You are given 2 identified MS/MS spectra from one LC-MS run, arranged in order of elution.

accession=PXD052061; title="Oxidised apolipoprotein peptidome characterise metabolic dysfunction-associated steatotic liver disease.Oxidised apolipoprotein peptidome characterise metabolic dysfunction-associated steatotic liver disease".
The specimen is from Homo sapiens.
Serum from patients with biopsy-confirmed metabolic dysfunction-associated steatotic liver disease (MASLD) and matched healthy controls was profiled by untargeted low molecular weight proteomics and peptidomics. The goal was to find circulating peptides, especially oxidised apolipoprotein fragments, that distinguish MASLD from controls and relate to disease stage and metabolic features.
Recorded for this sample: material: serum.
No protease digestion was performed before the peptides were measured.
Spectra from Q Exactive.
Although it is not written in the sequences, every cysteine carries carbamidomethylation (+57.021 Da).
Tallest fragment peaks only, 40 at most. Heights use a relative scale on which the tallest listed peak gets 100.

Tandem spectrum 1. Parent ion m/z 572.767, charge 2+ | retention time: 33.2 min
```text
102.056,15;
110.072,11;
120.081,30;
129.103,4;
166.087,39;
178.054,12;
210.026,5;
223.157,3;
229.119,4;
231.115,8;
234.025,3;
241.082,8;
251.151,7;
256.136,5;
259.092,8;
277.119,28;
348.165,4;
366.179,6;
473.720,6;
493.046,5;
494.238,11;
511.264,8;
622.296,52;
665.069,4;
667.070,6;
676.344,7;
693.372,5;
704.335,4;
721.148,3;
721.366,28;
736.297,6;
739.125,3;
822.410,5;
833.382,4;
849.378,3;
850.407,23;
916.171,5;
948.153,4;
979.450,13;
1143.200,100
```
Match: HLDQQVEEF (very strong, 98%)
Peak annotations:
  102.06 imm. E
  110.07 imm. H
  120.08 imm. F
  166.09 y1+
  223.16 a2+
  229.12 int. LD
  241.08 int. EE-H2O
  251.15 b2+
  259.09 int. EE
  277.12 y2-H2O+
  348.17 b3-H2O+
  366.18 b3+
  494.24 b4+
  622.30 b5+
  693.37 a6+
  704.34 b6-NH3+
  721.37 b6+
  822.41 a7+
  833.38 b7-NH3+
  850.41 b7+
  979.45 b8+

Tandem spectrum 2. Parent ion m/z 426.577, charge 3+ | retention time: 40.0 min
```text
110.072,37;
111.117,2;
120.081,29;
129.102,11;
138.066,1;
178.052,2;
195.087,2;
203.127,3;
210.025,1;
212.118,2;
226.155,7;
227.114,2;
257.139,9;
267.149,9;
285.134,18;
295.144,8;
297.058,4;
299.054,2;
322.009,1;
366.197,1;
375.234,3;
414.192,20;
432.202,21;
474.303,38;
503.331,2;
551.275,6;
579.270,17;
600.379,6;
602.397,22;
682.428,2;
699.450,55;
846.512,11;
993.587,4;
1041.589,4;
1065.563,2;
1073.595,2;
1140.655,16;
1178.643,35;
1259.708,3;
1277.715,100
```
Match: HFFFPKSRIV (very strong, 98%)
Peak annotations:
  110.07 imm. H
  120.08 imm. F
  226.16 int. PK
  257.14 a2+
  267.15 int. FF-CO
  285.13 b2+
  295.14 int. FF
  414.19 b3-H2O+
  432.20 b3+
  474.30 y4+
  551.28 a4+
  579.27 b4+
  602.40 y5+
  682.43 y6-NH3+
  699.45 y6+
  846.51 y7+
  993.59 y8+
  1140.66 y9+
  1277.72 precursor+